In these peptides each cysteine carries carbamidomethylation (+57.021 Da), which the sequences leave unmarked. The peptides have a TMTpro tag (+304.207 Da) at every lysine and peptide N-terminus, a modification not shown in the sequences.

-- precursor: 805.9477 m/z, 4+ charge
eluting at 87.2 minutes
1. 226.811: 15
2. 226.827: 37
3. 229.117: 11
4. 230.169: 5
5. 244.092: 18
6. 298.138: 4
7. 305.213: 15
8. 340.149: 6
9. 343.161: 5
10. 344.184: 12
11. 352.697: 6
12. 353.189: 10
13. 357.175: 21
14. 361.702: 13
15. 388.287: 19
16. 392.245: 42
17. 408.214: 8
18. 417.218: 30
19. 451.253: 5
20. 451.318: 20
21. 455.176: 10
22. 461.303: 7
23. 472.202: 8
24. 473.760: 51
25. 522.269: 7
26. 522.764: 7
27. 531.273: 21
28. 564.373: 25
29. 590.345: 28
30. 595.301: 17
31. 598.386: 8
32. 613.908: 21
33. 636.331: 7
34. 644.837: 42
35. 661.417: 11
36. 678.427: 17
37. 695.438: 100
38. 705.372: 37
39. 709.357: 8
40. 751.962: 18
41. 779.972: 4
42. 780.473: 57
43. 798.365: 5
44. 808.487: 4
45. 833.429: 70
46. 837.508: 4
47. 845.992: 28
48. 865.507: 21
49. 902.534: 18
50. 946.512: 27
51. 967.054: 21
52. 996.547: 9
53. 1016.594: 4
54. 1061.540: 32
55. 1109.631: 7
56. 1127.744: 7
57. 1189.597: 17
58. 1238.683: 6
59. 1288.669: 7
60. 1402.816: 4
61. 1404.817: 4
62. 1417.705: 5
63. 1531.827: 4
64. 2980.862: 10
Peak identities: y1 +K at 451.318 | y2 +F at 598.386 | y3 +P at 695.438 | y4 +K at 1127.744 | y4 2+ at 564.373 | y5 2+ +V at 613.908 | y6 2+ +E at 678.427 | y7 2+ +F at 751.962 | y8 2+ +G at 780.473 | y9 2+ +M at 845.992 | y10 2+ +L at 902.534 | y11 2+ +E at 967.054 | y12 2+ +V at 1016.594 | b1 +S at 392.245 | b3 +PT at 590.345 | b4 +D at 705.372 | b5 +Q at 833.429 | b6 +L at 946.512 | b7 +D at 1061.540 | b8 +Q at 1189.597 | b9 +V at 1288.669 | b10 +E at 1417.705 | a2 at 461.303 | internal LD at 229.117 | internal DQ at 244.092 | internal DQV at 343.161 | internal DQL at 357.175 | internal DQLD at 472.202 | internal EVK at 661.417 | internal FEVK at 808.487 | tag ion at 305.213
ID: SPTDQLDQVELMGFEVKPFK
Match confidence: near certain, 99%
Next best: none found
Modified residues: only the fixed ones | Formula: C128[13C]21H237N27[15N]6O42S | Mass error: -1.7 ppm | Backbone bonds with an ion: 18 of 19 | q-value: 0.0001 | Observed mass: 3219.762 Da

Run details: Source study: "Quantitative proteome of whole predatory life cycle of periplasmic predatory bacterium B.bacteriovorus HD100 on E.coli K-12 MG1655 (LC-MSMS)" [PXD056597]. Organism: Bdellovibrio bacteriovorus HD100. The peptides result from digestion with trypsin. Which instrument? Orbitrap Fusion Lumos.